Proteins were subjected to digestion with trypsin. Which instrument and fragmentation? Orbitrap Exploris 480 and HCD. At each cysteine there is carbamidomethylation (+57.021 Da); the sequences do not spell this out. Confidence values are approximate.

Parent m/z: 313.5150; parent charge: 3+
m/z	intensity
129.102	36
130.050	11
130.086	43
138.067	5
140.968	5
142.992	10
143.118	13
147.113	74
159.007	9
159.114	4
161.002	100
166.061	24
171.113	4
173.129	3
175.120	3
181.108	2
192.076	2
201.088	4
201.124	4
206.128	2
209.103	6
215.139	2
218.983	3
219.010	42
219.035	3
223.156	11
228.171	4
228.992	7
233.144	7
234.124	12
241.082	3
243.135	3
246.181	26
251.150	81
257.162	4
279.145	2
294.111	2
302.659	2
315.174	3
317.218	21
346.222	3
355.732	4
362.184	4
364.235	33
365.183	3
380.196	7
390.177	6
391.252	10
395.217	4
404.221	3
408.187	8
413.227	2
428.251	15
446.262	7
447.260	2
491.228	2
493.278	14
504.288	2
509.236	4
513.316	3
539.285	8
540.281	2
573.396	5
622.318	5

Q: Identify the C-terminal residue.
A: Lysine (K).

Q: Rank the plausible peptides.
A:
- IEHELGLK, 95%

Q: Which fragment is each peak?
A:
129.102	y1-H2O
130.086	y1-NH3
147.113	y1
159.114	y3++
215.139	a2
243.135	b2
302.659	b5-H2O++
317.218	y3
362.184	b3-H2O
380.196	b3
404.221	y7-H2O++
413.227	y7++
491.228	b4-H2O
509.236	b4
622.318	b5

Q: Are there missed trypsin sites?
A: It has none.

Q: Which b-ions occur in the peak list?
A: b2, b3, b4 and b5.

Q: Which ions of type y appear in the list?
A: y1, y3 and y7.